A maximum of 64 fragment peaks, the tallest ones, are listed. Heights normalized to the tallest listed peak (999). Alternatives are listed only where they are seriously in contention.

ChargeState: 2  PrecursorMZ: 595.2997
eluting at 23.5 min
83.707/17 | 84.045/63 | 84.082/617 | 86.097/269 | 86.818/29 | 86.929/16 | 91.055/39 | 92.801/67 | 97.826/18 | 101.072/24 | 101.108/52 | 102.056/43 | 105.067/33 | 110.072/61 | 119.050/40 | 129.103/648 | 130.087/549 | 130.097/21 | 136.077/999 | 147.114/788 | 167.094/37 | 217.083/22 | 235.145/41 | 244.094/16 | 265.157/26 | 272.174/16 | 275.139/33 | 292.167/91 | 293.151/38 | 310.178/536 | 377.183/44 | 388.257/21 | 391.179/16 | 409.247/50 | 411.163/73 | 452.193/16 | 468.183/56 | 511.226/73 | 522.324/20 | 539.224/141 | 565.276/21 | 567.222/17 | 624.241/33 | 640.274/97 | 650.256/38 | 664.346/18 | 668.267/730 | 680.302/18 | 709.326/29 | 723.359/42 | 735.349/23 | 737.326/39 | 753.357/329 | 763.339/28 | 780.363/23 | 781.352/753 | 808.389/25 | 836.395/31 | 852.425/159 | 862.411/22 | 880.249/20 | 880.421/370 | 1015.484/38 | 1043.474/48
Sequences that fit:
  TDH[Carbamidomethyl]GAEIVYK [0.70]
Labelled peaks: imm E-H2O 84.045 | imm K-NH3 84.082 | imm L/I 86.097 | imm K 101.108 | imm E 102.056 | imm H 110.072 | y1-H2O+ 129.103 | y1-NH3+ 130.087 | imm Y 136.077 | y1+ 147.114 | b2+ 217.083 | y2-H2O+ 292.167 | y2-NH3+ 293.151 | y2+ 310.178 | b7++ 391.179 | y3+ 409.247 | b3+ 411.163 | int H[Carbamidomethyl]GAE 452.193 | b4+ 468.183 | a5+ 511.226 | b5+ 539.224 | a6+ 640.274 | b6-H2O+ 650.256 | b6+ 668.267 | a7+ 753.357 | b7-H2O+ 763.339 | b7+ 781.352 | a8+ 852.425 | b8-H2O+ 862.411 | b8+ 880.421

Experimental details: The sample comes from Homo sapiens. Recorded for this sample: material: postmortem brain; clinical group: progressive supranuclear palsy; treatment: pull-down with T18 anti-misfolded tau antibody. Proteins were digested with trypsin. Measured on Q Exactive (HCD).